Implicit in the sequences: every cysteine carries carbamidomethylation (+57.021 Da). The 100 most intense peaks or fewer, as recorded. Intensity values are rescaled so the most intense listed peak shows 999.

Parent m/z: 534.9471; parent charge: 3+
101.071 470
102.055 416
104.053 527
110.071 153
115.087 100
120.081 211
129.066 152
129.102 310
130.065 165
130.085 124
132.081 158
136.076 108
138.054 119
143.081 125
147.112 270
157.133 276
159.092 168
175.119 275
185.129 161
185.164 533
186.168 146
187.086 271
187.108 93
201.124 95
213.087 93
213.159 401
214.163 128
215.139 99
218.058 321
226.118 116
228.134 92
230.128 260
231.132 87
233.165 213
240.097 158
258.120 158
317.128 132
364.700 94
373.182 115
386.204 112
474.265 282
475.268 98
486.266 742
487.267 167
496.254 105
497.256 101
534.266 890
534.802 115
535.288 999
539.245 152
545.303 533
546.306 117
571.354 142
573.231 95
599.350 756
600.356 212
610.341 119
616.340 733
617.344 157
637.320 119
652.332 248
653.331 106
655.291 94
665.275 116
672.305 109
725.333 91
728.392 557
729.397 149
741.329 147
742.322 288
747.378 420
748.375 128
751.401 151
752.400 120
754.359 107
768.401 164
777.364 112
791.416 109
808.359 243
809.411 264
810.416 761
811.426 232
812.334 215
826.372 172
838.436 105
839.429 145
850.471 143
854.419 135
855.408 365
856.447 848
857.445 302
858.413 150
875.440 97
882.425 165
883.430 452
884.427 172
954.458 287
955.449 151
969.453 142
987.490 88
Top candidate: RSEIIEQMAAAQQK
Confidence: 99%
Monoisotopic mass: 1601.8195 Da
Error: -0.0 ppm
Matched intensity: 40%
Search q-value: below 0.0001
Peaks accounted for: b7 856.45; b5 599.35; b4 486.27; y6 616.34; b6 728.39; y5 545.30; imm M 104.05; imm Q 101.07; y7 747.38; imm E 102.06; y1-H2O 129.10; b7 iso1 857.45; y4 474.27; y1 147.11; b5 iso1 600.36; b4 iso1 487.27; y6 iso1 617.34; y8-NH3 858.41; b6 iso1 729.40; b7-NH3 839.43; a5 571.35; y7 iso1 748.38; y1-NH3 130.09; y5 iso1 546.31; b3 373.18; y3-NH3 386.20; b7-H2O 838.44; y4 iso1 475.27; y8 875.44; b6(2+) 364.70; b8 987.49

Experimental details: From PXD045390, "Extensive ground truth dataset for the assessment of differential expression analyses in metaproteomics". Proteins were digested with trypsin. Setup: Orbitrap Exploris 480, HCD.